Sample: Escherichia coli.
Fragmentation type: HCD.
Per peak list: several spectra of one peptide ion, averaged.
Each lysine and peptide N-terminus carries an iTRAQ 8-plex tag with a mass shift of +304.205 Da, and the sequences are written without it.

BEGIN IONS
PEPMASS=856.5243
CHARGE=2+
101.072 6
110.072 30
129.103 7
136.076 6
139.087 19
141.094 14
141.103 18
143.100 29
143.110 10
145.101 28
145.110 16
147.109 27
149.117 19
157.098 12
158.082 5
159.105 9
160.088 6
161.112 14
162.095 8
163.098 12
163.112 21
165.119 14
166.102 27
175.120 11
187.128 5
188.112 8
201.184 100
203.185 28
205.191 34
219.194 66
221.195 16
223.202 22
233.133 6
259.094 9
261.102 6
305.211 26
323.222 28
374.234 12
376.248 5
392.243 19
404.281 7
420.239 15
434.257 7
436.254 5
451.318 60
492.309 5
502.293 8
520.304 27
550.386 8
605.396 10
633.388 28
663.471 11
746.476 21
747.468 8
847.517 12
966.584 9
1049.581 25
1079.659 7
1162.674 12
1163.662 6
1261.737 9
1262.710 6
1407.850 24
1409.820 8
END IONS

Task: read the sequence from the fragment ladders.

Converting the precursor at m/z 856.5243 (2+) to neutral mass gives 1711.034 Da.

y ladder, read from the C-terminal end, beginning with water plus a proton (19.018):
y1 451.318: +432.300 = K(+304.21)
y2 550.386: +99.068 = V
y3 663.471: +113.085 = L/I
y 966.584: +303.113 = unidentified residues
y 1079.659: +113.075 = L/I
From the last y ion to the intact peptide (MH+): 632.38 = unidentified residues

b ions read from the N-terminal end; the starting point is a proton (1.007):
b1 392.243: +391.236 = S with the terminal +304.21
b2 520.304: +128.061 = Q
b3 633.388: +113.084 = L/I
b4 746.476: +113.088 = L/I
b5 847.517: +101.041 = T
b7 1049.581: +202.064 = a mass that would fit A + M, or C + V, or D + S
b8 1162.674: +113.093 = L/I
b9 1261.737: +99.063 = V
The whole peptide (MH+ - H2O) lies 432.29 above the last b ion, matching K(+304.21)

That gives SQLLT[202.064]LVK; these steps do not settle the rest. Any L could be I.

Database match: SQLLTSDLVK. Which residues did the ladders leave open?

- SD: calculated 202.059, observed 202.064
The whole peptide comes to 1711.034 Da, against 1711.034 measured.

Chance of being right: 99%
Ion assignments: y1 (451.318); y2 (550.386); y3 (663.471); y6 (966.584); y7 (1079.659); b1 (392.243); b2 (520.304); b3 (633.388); b4 (746.476); b5 (847.517); b7 (1049.581); b8 (1162.674); b9 (1261.737); b2-H2O (502.293); a2 (492.309); a3 (605.396); Q immonium (101.072); intact tag (305.211); b4 iso1 (747.468); b8 iso1 (1163.662)